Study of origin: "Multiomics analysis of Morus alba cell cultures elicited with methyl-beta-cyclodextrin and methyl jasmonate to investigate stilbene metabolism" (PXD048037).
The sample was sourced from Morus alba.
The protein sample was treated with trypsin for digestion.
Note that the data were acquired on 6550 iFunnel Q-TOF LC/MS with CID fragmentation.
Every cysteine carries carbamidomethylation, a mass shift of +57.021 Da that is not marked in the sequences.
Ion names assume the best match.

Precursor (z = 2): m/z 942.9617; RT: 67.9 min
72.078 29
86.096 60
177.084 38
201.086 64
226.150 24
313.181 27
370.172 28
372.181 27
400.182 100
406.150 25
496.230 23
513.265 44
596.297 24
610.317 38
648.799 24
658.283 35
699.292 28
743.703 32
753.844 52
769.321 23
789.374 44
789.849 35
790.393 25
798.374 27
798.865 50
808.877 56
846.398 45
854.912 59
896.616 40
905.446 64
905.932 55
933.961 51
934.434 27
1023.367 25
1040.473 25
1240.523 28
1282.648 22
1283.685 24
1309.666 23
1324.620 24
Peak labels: {"y2": 177.084, "b2": 201.086, "b4": 400.182, "b5": 513.265, "b16^2+": 798.374, "b17^2+": 854.912, "b18^2+": 905.446, "b5-NH3": 496.230, "b15-H2O^2+": 753.844, "b16-H2O^2+": 789.374, "b16-NH3^2+": 789.849, "b17-NH3^2+": 846.398, "precursor-H2O^2+": 933.961, "precursor-NH3^2+": 934.434, "imm. V": 72.078, "imm. L/I": 86.096}
Best candidate: AEAQIGVDMHSALNSALTG
ID confidence: 90%
Other candidates: none
Mods: none
Chemical formula: C78H129N23O29S
Calculated monoisotopic mass: 1883.9047 Da
Precursor error: +2.2 ppm
Backbone bonds with an ion: 6 of 18
From protein: ATP synthase subunit delta', mitochondrial (L484_008025, W9QU14)
Position in protein: 184-202